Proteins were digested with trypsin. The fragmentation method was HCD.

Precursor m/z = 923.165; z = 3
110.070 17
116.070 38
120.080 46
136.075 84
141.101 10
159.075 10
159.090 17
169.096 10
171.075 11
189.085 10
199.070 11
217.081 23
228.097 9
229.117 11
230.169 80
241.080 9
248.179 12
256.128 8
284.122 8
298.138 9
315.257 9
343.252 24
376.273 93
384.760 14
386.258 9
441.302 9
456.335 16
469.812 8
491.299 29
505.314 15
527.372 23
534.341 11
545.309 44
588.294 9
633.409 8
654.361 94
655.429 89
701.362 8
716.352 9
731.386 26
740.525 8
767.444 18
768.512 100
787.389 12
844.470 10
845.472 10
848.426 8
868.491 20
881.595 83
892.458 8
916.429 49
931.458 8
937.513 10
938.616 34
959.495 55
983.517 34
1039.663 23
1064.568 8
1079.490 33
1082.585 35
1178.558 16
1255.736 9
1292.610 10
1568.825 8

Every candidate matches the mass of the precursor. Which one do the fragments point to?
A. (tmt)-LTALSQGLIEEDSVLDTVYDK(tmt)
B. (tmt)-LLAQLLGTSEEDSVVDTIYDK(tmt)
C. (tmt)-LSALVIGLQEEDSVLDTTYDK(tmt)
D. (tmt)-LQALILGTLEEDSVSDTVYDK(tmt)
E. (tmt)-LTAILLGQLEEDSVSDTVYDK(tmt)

The answer is B.

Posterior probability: 0.99
Matched peaks: {"136.075": "Y immonium", "159.075": "internal GT", "171.075": "internal TS-H2O", "189.085": "internal TS", "199.070": "internal SE-H2O", "217.081": "internal SE", "230.169": "intact tag", "315.257": "a1", "343.252": "b1", "376.273": "y1", "456.335": "b2", "491.299": "y2", "527.372": "b3", "654.361": "y3", "655.429": "b4", "767.444": "y4", "768.512": "b5", "868.491": "y5", "881.595": "b6", "938.616": "b7", "983.517": "y6", "1039.663": "b8", "1064.568": "y7-H2O", "1082.585": "y7", "1255.736": "b10", "1568.825": "b13-H2O"}